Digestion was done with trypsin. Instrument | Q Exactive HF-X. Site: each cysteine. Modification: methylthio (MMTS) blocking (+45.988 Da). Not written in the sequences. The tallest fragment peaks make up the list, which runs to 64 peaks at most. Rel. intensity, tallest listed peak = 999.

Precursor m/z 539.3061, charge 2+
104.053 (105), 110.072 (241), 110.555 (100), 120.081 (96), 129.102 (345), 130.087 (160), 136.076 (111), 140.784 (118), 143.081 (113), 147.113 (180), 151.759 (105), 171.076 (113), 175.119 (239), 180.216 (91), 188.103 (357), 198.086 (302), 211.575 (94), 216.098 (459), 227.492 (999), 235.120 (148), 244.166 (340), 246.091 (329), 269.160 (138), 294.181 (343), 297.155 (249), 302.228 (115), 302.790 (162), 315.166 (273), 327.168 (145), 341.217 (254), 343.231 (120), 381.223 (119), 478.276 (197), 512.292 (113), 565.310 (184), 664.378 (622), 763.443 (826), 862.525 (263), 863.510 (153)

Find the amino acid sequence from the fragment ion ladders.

The precursor, m/z 539.3061 with charge state 2+, has neutral mass 1076.598 Da.

y ions: C-terminus first, starting mass water plus a proton (19.018):
y1 147.113: +128.095 = K
y2 244.166: +97.053 = P
y3 381.223: +137.057 = H
y4 478.276: +97.053 = P
y5 565.310: +87.034 = S
y6 664.378: +99.068 = V
y7 763.443: +99.065 = V
Interval from the last y ion to the full peptide (MH+): 314.16 = perhaps K + W (order unknown)

b series, N-terminal end first, starting from the mass of a proton (1.007):
b2 216.098: +215.091 = perhaps N + T, or Q + S (order unknown)
b3 315.166: +99.068 = V

Reading, N- to C-terminus: {215.091}VVVSPHPK (unresolved stretches are given as masses).

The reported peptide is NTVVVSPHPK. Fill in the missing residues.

215.091 = NT (calculated 215.091)
Its calculated mass is 1076.598 Da, and the precursor gives 1076.598.

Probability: 99%
Fragment ions: 147.11: y1+, 244.17: y2+, 381.22: y3+, 478.28: y4+, 565.31: y5+, 664.38: y6+, 763.44: y7+, 216.10: b2+, 315.17: b3+, 129.10: y1-H2O+, 130.09: y1-NH3+, 198.09: b2-H2O+, 297.16: b3-H2O+, 188.10: a2+, 235.12: internal-PH, 110.07: imm. H